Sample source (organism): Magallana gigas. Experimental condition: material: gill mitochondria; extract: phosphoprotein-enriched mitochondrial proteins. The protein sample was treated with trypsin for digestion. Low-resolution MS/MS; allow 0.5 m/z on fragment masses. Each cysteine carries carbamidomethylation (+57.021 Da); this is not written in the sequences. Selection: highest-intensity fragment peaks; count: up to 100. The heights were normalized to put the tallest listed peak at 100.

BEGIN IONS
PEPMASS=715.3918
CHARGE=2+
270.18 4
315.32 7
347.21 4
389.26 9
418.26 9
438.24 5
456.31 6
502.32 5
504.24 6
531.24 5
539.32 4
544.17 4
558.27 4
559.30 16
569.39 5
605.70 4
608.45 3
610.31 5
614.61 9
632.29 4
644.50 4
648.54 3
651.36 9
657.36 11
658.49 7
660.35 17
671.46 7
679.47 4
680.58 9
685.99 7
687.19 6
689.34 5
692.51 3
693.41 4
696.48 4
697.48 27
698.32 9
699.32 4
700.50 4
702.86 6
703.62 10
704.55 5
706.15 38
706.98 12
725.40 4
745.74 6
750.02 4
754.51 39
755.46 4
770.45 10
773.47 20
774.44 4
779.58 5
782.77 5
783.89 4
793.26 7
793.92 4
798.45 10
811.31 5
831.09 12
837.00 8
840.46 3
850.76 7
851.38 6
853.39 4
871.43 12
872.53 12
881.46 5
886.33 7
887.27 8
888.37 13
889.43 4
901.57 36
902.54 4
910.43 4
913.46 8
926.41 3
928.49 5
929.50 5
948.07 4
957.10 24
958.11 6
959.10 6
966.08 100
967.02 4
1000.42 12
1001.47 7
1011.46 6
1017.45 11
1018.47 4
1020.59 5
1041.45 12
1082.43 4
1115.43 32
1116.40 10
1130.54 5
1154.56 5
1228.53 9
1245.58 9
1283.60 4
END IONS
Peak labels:
  389.26 y3
  502.32 y4
  559.30 y5
  660.35 y6
  773.47 y7
  872.53 y8
  1130.54 y10
  1245.58 y11
  558.27 b5
  657.36 b6
  770.45 b7
  871.43 b8
  928.49 b9
  1041.45 b10
  1154.56 b11
  1283.60 b12
  1228.53 y11-NH3
  853.39 b8-H2O
  910.43 b9-H2O
  706.15 prec-H2O++
  774.44 y7 iso1
Peptide matches: {"AIDEEVITGILEK": "99%"}
Calculated monoisotopic mass: 1428.7712 Da | Precursor error: -1.5 ppm | Bonds covered: 10 of 12 | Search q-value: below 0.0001 | Order not fixed by the main ion series: A1-I2